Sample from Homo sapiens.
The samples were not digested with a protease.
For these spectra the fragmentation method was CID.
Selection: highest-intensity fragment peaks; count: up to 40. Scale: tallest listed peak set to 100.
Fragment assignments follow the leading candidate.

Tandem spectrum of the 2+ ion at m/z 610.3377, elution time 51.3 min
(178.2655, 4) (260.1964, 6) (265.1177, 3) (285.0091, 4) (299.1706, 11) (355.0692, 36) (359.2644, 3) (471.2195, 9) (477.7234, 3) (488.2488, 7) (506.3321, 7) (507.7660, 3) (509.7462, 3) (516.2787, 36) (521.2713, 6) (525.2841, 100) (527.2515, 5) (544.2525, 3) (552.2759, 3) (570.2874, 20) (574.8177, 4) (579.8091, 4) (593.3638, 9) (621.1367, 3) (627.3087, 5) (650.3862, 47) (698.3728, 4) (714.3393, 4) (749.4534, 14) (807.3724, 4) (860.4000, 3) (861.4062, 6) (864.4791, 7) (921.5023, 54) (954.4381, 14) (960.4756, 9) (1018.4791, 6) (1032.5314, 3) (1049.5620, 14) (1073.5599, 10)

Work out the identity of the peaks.
260.1964 is y2 +LK, 359.2644 is y3 +V, 506.3321 is y4 +F, 593.3638 is y5 +S, 650.3862 is y6 +G, 749.4534 is y7 +V, 864.4791 is y8 +D, 921.5023 is y9 +G, 1049.5620 is y10 +Q, 525.2841 is y10^2, 574.8177 is y11^2 +V, 299.1706 is b3 +AVQ, 471.2195 is b5 +GD, 570.2874 is b6 +V, 627.3087 is b7 +G, 714.3393 is b8 +S, 861.4062 is b9 +F, 960.4756 is b10 +V, 1073.5599 is b11 +L, 1032.5314 is y10-17, 516.2787 is y10-18^2, 552.2759 is b6-18

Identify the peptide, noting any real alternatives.
AVQGDVGSFVLK
Confidence in the match: firm
Also possible: none in contention

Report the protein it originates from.
2-hydroxyacyl-CoA lyase 2 (ILVBL, A1L0T0), residues 393 to 404.